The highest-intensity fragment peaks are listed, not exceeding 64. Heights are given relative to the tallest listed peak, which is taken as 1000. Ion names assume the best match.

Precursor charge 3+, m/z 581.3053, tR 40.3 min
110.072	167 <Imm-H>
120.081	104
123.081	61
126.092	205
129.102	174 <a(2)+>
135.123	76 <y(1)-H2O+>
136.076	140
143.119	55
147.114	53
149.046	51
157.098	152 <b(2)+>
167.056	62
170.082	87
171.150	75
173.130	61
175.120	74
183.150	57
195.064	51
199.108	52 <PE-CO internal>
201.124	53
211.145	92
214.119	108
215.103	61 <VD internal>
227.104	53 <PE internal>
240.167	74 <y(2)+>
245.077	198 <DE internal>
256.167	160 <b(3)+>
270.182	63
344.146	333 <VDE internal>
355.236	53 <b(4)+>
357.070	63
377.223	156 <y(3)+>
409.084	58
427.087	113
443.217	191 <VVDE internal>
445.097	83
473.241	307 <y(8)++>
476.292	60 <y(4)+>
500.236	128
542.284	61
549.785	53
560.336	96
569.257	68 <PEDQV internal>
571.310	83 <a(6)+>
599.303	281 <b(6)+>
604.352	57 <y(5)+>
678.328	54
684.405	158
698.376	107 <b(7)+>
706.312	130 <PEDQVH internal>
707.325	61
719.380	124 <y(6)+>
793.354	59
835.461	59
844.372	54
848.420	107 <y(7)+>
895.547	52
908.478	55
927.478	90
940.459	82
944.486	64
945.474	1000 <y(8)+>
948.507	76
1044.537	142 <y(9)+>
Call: VGVVDEVVPEDQVHSK[Label:13C(6)]
P(correct): 99%
Calculated monoisotopic mass: 1740.8990 Da
Precursor mass error: -2.8 ppm
Intensity explained: 60%
Bond coverage: 12 of 15

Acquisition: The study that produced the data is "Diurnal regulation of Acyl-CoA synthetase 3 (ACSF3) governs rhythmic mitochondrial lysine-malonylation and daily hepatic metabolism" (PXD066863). This one is from Mus musculus. Experimental condition: material: liver; genotype: Acsf3 knockdown (sh-Acsf3); time: 21 hour; extract: anti-malonyl-lysine antibody enrichment; spike-in: heavy SILAC liver reference mix. Proteins were cut into peptides with trypsin. The measurements used Orbitrap Exploris 480 as the mass spectrometer and HCD for fragmentation.